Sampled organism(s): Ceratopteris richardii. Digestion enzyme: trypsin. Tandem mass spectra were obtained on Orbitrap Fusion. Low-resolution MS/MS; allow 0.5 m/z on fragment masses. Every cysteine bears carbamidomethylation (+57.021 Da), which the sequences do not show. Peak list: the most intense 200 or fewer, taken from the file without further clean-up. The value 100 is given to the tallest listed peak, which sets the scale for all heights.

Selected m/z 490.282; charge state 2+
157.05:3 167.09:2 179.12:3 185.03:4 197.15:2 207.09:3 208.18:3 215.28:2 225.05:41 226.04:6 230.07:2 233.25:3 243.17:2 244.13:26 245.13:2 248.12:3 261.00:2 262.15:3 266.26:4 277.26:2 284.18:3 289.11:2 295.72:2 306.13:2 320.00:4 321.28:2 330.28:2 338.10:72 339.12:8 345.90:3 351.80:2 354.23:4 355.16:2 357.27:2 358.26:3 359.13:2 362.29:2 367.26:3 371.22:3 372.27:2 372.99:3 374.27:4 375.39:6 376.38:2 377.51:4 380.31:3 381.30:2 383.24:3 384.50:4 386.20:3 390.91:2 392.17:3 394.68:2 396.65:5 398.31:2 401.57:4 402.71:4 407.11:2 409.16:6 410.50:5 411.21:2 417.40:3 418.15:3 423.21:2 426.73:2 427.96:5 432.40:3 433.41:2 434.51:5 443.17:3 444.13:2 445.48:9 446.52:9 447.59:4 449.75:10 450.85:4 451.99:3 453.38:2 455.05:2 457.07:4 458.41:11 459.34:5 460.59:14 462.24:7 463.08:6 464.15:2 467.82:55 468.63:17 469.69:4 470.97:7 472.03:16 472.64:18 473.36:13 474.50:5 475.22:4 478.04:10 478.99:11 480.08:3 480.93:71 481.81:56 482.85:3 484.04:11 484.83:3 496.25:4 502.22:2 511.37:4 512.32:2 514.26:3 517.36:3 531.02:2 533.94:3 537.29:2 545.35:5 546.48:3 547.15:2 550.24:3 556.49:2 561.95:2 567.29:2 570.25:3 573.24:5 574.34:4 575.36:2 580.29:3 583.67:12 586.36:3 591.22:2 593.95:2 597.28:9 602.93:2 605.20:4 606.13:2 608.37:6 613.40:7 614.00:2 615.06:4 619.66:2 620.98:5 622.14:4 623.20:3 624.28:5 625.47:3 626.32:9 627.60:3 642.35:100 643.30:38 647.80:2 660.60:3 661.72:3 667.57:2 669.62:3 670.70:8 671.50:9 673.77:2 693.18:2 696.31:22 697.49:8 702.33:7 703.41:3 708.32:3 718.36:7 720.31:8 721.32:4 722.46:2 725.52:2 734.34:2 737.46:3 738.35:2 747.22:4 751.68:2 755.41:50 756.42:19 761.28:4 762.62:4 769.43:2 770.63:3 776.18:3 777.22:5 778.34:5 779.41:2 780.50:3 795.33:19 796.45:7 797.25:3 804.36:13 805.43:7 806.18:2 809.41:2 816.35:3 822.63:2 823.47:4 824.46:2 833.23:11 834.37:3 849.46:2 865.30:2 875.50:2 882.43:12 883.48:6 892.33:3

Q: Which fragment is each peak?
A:
* 207.09 = b2-H2O
* 225.05 = b2
* 244.13 = y2-H2O
* 262.15 = y2
* 338.10 = b3
* 480.93 = prec-H2O++
* 642.35 = y6
* 643.30 = y6 isotope
* 718.36 = b7
* 755.41 = y7
* 756.42 = y7 isotope

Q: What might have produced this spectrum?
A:
1. SHIPGLIDK [0.99]